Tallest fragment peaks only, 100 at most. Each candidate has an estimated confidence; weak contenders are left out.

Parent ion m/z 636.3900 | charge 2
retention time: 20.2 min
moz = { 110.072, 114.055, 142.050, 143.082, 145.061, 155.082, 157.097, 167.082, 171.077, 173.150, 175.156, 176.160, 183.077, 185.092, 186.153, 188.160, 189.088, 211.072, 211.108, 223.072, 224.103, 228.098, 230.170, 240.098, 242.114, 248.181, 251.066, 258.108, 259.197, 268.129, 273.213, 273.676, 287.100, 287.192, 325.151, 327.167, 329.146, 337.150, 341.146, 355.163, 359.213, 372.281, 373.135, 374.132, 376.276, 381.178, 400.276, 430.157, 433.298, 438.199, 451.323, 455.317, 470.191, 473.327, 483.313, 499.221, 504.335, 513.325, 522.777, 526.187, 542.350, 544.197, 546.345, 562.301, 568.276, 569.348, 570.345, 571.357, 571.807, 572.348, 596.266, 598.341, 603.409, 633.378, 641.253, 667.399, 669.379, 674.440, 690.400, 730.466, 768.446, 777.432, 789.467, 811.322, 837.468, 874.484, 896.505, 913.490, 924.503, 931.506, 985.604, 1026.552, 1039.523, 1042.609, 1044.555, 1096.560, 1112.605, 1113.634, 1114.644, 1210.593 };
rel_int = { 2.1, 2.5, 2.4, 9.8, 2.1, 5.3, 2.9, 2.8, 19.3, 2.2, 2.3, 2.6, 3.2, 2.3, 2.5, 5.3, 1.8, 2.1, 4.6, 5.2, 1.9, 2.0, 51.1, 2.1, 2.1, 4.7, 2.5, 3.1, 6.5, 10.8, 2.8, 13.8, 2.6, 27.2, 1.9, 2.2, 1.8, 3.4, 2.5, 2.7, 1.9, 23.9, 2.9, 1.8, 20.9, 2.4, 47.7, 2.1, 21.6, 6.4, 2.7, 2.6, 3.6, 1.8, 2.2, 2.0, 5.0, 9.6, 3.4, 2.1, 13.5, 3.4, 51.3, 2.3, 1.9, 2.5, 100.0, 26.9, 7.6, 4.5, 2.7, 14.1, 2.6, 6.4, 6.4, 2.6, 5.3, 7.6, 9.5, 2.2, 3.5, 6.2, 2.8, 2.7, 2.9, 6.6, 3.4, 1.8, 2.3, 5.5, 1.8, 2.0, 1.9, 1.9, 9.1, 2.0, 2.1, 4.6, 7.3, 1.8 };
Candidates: {"[TMT6plex]-GPVDAVQK[TMT6plex]": "90%"}
Modifications: a TMT 6/10/11-plex tag on the N-terminus and a TMT 6/10/11-plex tag on K8; Molecular formula: C51[13C]8H100N12[15N]2O16; Error: +0.3 ppm; Bonds covered: 6 of 7; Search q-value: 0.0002; Organism: Homo sapiens
Fragment matches: {"376.276": "y1 +K[TMT6plex]", "504.335": "y2 +Q", "603.409": "y3 +V", "674.440": "y4 +A", "789.467": "y5 +D", "287.192": "b1 +[TMT6plex]-G", "483.313": "b3 +PV", "598.341": "b4 +D", "669.379": "b5 +A", "768.446": "b6 +V", "896.505": "b7 +Q", "259.197": "a1", "455.317": "a3", "570.345": "a4", "230.170": "intact tag"}

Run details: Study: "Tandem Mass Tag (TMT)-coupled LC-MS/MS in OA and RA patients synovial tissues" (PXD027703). Sample source (organism): Homo sapiens. Conditions of this sample: run type: fraction series; material: synovial tissue; mixed groups: rheumatoid arthritis pools and osteoarthritis pools; extract: high pH reversed-phase peptide fraction. Enzyme used for proteolysis: trypsin. For these measurements the instrument was Q Exactive and fragmentation was done by HCD.